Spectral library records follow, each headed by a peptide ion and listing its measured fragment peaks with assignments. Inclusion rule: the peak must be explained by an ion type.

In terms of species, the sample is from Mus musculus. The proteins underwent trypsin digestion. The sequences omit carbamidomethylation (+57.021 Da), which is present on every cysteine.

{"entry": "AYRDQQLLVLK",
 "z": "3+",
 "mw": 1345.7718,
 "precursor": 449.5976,
 "peakList": [[101.07,18,"imm. Q"],[112.09,7,"imm. R-NH3"],[129.10,65,"y1-H2O"],[130.09,38,"y1-NH3"],[136.08,100,"imm. Y"],[147.11,79,"y1"],[185.16,26,"internal LV-CO"],[199.18,8,"internal LL-CO"],[207.11,39,"a2"],[213.16,23,"internal LV"],[227.17,17,"internal LL"],[242.19,11,"y2-H2O"],[260.20,75,"y2"],[309.14,7,"b5-NH3++"],[317.65,17,"b5++"],[326.24,18,"internal LLV"],[359.26,31,"y3"],[381.68,7,"b6++"],[391.21,7,"b3"],[400.19,8,"internal RDQ"],[435.20,10,"internal YRD"],[472.35,51,"y4"],[506.24,21,"b4"],[548.33,14,"y9-NH3++"],[556.84,18,"y9++"],[563.26,8,"internal YRDQ"],[585.43,27,"y5"],[606.30,9,"a5"],[629.86,17,"y10-NH3++"],[634.29,31,"b5"],[638.37,16,"y10++"],[734.36,16,"a6"],[745.32,8,"b6-NH3"],[762.35,45,"b6"],[875.44,13,"b7"]]}
Match confidence: 99%